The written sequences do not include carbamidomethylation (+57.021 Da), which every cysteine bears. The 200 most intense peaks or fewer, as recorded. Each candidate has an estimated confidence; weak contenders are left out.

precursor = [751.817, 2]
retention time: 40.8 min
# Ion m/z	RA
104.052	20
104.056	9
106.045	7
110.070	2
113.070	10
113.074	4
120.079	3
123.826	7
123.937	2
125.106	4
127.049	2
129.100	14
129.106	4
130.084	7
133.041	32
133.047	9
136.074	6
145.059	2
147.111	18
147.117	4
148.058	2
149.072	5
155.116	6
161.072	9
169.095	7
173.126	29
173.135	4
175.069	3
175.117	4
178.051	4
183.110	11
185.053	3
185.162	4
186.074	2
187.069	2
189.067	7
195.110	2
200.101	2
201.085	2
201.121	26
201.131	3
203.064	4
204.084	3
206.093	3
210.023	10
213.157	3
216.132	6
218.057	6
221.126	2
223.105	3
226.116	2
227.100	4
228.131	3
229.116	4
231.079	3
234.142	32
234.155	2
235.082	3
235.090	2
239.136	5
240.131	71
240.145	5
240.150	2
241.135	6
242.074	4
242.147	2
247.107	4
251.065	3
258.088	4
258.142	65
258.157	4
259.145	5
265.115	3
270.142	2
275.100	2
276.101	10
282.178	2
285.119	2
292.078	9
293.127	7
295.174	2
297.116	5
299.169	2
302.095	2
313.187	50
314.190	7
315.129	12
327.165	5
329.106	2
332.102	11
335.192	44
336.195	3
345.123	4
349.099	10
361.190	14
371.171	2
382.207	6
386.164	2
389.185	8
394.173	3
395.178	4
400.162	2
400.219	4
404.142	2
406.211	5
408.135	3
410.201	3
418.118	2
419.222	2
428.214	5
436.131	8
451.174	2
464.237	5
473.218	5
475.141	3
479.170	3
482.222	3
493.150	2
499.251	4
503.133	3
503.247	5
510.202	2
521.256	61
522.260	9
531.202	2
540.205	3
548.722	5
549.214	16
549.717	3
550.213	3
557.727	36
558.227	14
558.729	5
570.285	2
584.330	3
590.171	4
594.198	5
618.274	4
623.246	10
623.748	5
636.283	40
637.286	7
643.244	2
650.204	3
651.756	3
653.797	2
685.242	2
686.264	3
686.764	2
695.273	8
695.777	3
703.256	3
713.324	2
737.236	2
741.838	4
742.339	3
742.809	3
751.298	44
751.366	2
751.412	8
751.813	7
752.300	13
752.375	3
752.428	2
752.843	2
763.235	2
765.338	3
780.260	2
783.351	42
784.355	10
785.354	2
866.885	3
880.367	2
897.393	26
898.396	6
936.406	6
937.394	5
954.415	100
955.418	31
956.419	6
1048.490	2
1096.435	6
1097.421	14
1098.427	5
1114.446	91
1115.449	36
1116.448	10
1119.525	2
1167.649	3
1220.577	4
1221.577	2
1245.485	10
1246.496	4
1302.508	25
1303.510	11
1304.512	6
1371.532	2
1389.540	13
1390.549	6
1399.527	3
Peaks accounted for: 104.052 -> imm M, 120.079 -> imm F, 127.049 -> internal-SG-H2O, 129.100 -> y1-H2O, 130.084 -> y1-NH3, 133.041 -> imm C(cam), 145.059 -> internal-SG, 147.111 -> y1, 173.126 -> a2, 183.110 -> b2-H2O, 187.069 -> internal-GE, 201.121 -> b2, 216.132 -> y2-H2O, 234.142 -> y2, 240.131 -> b3-H2O, 241.135 -> b3-H2O 13C, 258.088 -> internal-SGM-H2O, 258.142 -> b3, 259.145 -> b3 13C, 276.101 -> internal-SGM, 292.078 -> internal-MC, 302.095 -> internal-DGE, 332.102 -> internal-CGN, 335.192 -> y3, 336.195 -> y3 13C, 349.099 -> internal-GMC, 361.190 -> a4, 371.171 -> b4-H2O, 389.185 -> b4, 436.131 -> internal-SGMC, 464.237 -> y4, 479.170 -> internal-CGNF, 503.247 -> y5-H2O, 521.256 -> y5, 522.260 -> y5 13C, 531.202 -> b5-H2O, 548.722 -> y10-H2O^2, 549.214 -> b5, 550.213 -> b5 13C, 557.727 -> y10^2, 558.227 -> y10^2 13C, 558.729 -> y10^2 13C2, 618.274 -> y6-H2O, 623.246 -> y11^2, 623.748 -> y11^2 13C, 636.283 -> y6, 637.286 -> y6 13C, 643.244 -> y12-NH3^2, 651.756 -> y12^2, 686.264 -> y13-H2O^2, 686.764 -> y13-H2O^2 13C, 695.273 -> y13^2, 695.777 -> y13^2 13C, 703.256 -> b7-NH3, 742.809 -> precursor-H2O^2, 751.813 -> precursor^2, 765.338 -> y7-H2O, 783.351 -> y7, 784.355 -> y7 13C, 785.354 -> y7 13C2, 880.367 -> y8-NH3, 897.393 -> y8, 898.396 -> y8 13C, 936.406 -> y9-H2O, 937.394 -> y9-NH3, 954.415 -> y9, 955.418 -> y9 13C, 956.419 -> y9 13C2, 1096.435 -> y10-H2O, 1097.421 -> y10-NH3, 1098.427 -> y10-NH3 13C, 1114.446 -> y10, 1115.449 -> y10 13C, 1116.448 -> y10 13C2, 1245.485 -> y11, 1246.496 -> y11 13C, 1302.508 -> y12, 1303.510 -> y12 13C, 1304.512 -> y12 13C2, 1371.532 -> y13-H2O, 1389.540 -> y13, 1390.549 -> y13 13C
Match: LSGMCGNFDGETSK (confidence 0.99)
Share of listed intensity explained: 69%
Backbone bonds with an ion: 13 of 13
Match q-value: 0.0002
Order not shown by the fragments: none

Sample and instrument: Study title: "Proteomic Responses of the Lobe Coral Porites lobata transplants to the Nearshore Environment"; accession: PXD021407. The material is from Porites lobata. The sample: material: coral fragment; extract: host S9 post-mitochondrial protein fraction, tryptic digest. Protease used: trypsin. Acquired on Q Exactive with HCD.